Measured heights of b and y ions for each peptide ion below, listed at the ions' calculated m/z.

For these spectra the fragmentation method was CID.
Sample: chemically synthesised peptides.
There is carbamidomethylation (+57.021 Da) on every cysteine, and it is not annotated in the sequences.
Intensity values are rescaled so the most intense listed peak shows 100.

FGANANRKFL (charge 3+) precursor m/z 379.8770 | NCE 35
132.102;2% [y1]|205.097;7% [b2]|279.170;2% [y2]|430.230;4% [b8(2+)]|431.748;8% [y7(2+)]|
467.267;32% [y8(2+)]|495.778;100% [y9(2+)]|503.764;2% [b9(2+)]

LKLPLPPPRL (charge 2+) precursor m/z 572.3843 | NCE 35
242.186;24% [b2]|290.184;5% [y5(2+)]|346.726;2% [y6(2+)]|355.270;33% [b3]|395.253;5% [y7(2+)]|
452.323;25% [b4]|482.309;3% [y4]|506.837;10% [b9(2+)]|515.842;5% [y9(2+)]|565.407;12% [b5]|
579.361;30% [y5]|692.445;2% [y6]|789.498;100% [y7]|902.582;20% [y8]

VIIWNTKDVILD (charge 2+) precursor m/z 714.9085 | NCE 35
213.160;2% [b2]|247.129;15% [y2]|326.244;5% [b3]|360.213;4% [y3]|485.771;3% [b8(2+)]|
512.323;6% [b4]|535.306;25% [b9(2+)]|552.290;1% [y9(2+)]|574.308;1% [y5]|591.848;59% [b10(2+)]|
608.832;6% [y10(2+)]|626.366;7% [b5]|648.390;100% [b11(2+)]|665.374;2% [y11(2+)]|702.403;2% [y6]|
727.414;3% [b6]|803.451;5% [y7]|855.509;3% [b7]|917.494;10% [y8]|970.536;16% [b8]|
1069.604;44% [b9]|1103.573;11% [y9]|1182.688;75% [b10]|1216.657;6% [y10]

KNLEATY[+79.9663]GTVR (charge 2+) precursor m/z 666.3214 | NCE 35
243.145;4% [b2]|274.187;1% [y2]|338.147;7% [y5(2+)]|356.229;4% [b3]|375.235;1% [y3]|
432.257;7% [y4]|450.697;5% [b7(2+)]|485.272;9% [b4]|529.731;2% [b9(2+)]|545.252;1% [y9(2+)]|
556.309;6% [b5]|602.274;3% [y10(2+)]|657.357;100% [b6]|675.286;7% [y5]|776.334;23% [y6]|
847.371;60% [y7]|900.386;3% [b7]|957.408;1% [b8]|976.414;17% [y8]|1058.455;2% [b9]|
1089.498;26% [y9]|1157.524;6% [b10]|1203.541;33% [y10]

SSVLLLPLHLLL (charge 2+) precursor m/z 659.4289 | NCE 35
245.186;4% [y2]|274.140;1% [b3]|353.237;5% [y6(2+)]|358.270;2% [y3]|387.224;5% [b4]|
409.779;1% [y7(2+)]|466.321;2% [y8(2+)]|480.797;7% [b9(2+)]|495.329;4% [y4]|500.308;21% [b5]|
522.863;3% [y9(2+)]|537.340;35% [b10(2+)]|572.397;7% [y10(2+)]|593.882;100% [b11(2+)]|608.413;6% [y5]|
613.392;35% [b6]|615.913;11% [y11(2+)]|705.466;47% [y6]|710.445;3% [b7]|818.550;19% [y7]|
823.529;4% [b8]|931.634;8% [y8]|960.588;4% [b9]|1044.718;3% [y9]|1073.672;14% [b10]|
1186.756;6% [b11]

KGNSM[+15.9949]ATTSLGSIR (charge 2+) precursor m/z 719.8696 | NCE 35
432.257;50% [y4]|632.373;75% [y6]|655.822;50% [y13(2+)]|733.420;50% [y7]|834.468;75% [y8]|
905.505;100% [y9]|1310.637;50% [y13]

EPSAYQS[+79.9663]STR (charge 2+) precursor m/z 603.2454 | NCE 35
175.119;1% [y1]|276.167;9% [y2]|411.163;4% [y6(2+)]|446.682;2% [y7(2+)]|490.198;13% [y8(2+)]|
530.197;100% [y4]|548.235;2% [b5]|658.256;34% [y5]|821.319;40% [y6]|892.356;4% [y7]|
979.388;2% [y8]

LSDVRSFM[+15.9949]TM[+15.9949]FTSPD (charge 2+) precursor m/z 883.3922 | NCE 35
316.150;1% [b3]|318.130;18% [y3]|415.219;2% [b4]|419.177;2% [y4]|527.255;2% [b9(2+)]|
566.246;14% [y5]|571.320;16% [b5]|600.773;5% [b10(2+)]|658.352;6% [b6]|674.307;6% [b11(2+)]|
676.286;2% [y11(2+)]|713.281;9% [y6]|724.831;10% [b12(2+)]|725.821;9% [y12(2+)]|768.347;51% [b13(2+)]|
783.334;5% [y13(2+)]|805.420;11% [b7]|814.329;11% [y7]|816.873;31% [b14(2+)]|826.850;7% [y14(2+)]|
952.456;16% [b8]|961.364;3% [y8]|1053.503;10% [b9]|1108.433;2% [y9]|1195.465;9% [y10]|
1200.539;28% [b10]|1347.607;25% [b11]|1351.566;6% [y11]|1448.655;44% [b12]|1450.634;5% [y12]|
1535.687;100% [b13]

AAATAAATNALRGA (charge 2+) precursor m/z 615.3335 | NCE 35
214.119;2% [b3]|315.166;14% [b4]|386.203;11% [b5]|387.217;3% [y8(2+)]|457.241;13% [b6]|
458.254;3% [y10(2+)]|487.299;4% [y5]|508.778;8% [y11(2+)]|528.278;2% [b7]|542.299;5% [b12(2+)]|
544.296;9% [y12(2+)]|570.810;100% [b13(2+)]|579.815;18% [y13(2+)]|601.342;41% [y6]|629.325;14% [b8]|
702.389;1% [y7]|743.368;9% [b9]|773.426;28% [y8]|844.464;34% [y9]|915.501;10% [y10]|
1016.548;4% [y11]

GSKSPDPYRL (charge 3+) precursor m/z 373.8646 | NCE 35
145.061;4% [b2]|229.124;1% [b5(2+)]|273.156;2% [b3]|274.663;100% [y4(2+)]|286.637;83% [b6(2+)]|
335.164;4% [b7(2+)]|360.188;2% [b4]|451.266;6% [y3]|457.241;1% [b5]|488.267;22% [y8(2+)]|
494.746;2% [b9(2+)]|548.319;70% [y4]|572.267;33% [b6]

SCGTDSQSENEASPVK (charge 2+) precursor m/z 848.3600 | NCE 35
248.070;3% [b2]|305.091;2% [b3]|343.234;42% [y3]|406.139;7% [b4]|430.266;39% [y4]|
501.303;15% [y5]|521.166;18% [b5]|588.281;2% [y11(2+)]|608.198;8% [b6]|630.346;11% [y6]|
696.318;2% [y13(2+)]|724.829;15% [y14(2+)]|736.257;17% [b7]|744.389;28% [y7]|804.844;8% [y15(2+)]|
823.289;8% [b8]|873.431;20% [y8]|952.331;7% [b9]|960.463;100% [y9]|1066.374;8% [b10]|
1088.522;34% [y10]|1175.554;64% [y11]|1195.417;12% [b11]|1266.454;28% [b12]|1290.581;29% [y12]|
1353.486;26% [b13]|1391.629;11% [y13]|1448.650;34% [y14]|1450.539;2% [b14]|1549.607;13% [b15]

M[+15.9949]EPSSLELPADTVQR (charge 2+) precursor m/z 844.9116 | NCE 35
277.085;2% [b2]|303.178;1% [y2]|402.246;1% [y3]|461.170;1% [b4]|503.294;6% [y4]|
514.772;3% [y9(2+)]|548.202;1% [b5]|618.321;4% [y5]|661.286;8% [b6]|689.358;2% [y6]|
706.873;67% [y13(2+)]|771.394;2% [y14(2+)]|786.410;100% [y7]|790.329;16% [b7]|899.495;29% [y8]|
903.413;43% [b8]|1028.537;25% [y9]|1071.503;2% [b10]|1141.621;8% [y10]|1186.530;4% [b11]|
1228.653;4% [y11]|1315.685;1% [y12]|1386.646;1% [b13]|1412.738;12% [y13]|1514.704;3% [b14]

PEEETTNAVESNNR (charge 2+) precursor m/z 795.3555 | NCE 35
227.103;4% [b2]|289.162;3% [y2]|356.145;17% [b3]|403.205;10% [y3]|485.188;22% [b4]|
490.237;59% [y4]|586.235;9% [b5]|619.279;100% [y5]|682.308;5% [y12(2+)]|687.283;7% [b6]|
718.348;66% [y6]|746.829;4% [y13(2+)]|789.385;33% [y7]|801.326;3% [b7]|872.363;20% [b8]|
903.428;42% [y8]|971.432;20% [b9]|1004.476;44% [y9]|1100.474;24% [b10]|1105.523;38% [y10]|
1187.506;5% [b11]|1234.566;21% [y11]|1301.549;3% [b12]|1363.608;25% [y12]|1415.592;2% [b13]